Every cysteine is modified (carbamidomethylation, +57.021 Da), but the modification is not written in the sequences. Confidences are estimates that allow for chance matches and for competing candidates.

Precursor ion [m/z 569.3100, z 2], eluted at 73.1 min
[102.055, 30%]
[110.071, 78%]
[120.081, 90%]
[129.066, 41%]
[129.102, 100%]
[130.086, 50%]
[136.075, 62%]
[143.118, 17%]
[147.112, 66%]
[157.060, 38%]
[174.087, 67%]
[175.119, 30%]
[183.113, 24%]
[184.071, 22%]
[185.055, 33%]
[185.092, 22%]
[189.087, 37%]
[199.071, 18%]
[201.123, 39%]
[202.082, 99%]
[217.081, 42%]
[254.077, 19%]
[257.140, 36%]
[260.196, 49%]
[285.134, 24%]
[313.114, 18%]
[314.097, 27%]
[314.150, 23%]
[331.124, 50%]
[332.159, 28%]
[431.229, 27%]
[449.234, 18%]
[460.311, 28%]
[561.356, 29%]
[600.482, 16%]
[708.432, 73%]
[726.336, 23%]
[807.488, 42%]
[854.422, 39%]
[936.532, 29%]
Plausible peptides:
1) NSEVFTTVIK, 99%
Modifications: none | Molecular formula: C51H84N12O17 | Theoretical neutral mass: 1136.6077 Da | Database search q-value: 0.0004 | Protein match: Coatomer subunit beta' (DASC09_005770, A0AAV5QET5) | Protein positions: 318-327 | Neutral mass: 1136.605 Da | Order taken from the database: N1-S2, T7-V8
Assignments: 147.112 y1 +K, 260.196 y2 +I, 460.311 y4 +TV, 561.356 y5 +T, 708.432 y6 +F, 807.488 y7 +V, 936.532 y8 +E, 202.082 b2 +NS, 331.124 b3 +E, 129.102 y1-H2O, 130.086 y1-NH3, 184.071 b2-H2O, 185.055 b2-NH3, 313.114 b3-H2O, 314.097 b3-NH3, 174.087 a2, 183.113 int. TV-H2O, 189.087 int. SE-CO, 199.071 int. SE-H2O, 201.123 int. TV, 217.081 int. SE, 102.055 imm E, 120.081 imm F

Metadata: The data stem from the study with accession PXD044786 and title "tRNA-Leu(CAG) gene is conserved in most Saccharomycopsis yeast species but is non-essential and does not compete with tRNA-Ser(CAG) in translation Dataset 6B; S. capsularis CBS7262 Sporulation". The sample originates from Saccharomycopsis capsularis. Cells scraped from YM agar after 24 days at 25°C; PreOmics iST lysis and LysC/trypsin digestion, with or without iST pseudo-fractionation; nanoLC C18 with 60 or 180 min gradient; Q Exactive DDA top-12 HCD. Peptides were generated by digestion with trypsin. Peptides were fragmented with HCD and the spectra were recorded on Q Exactive.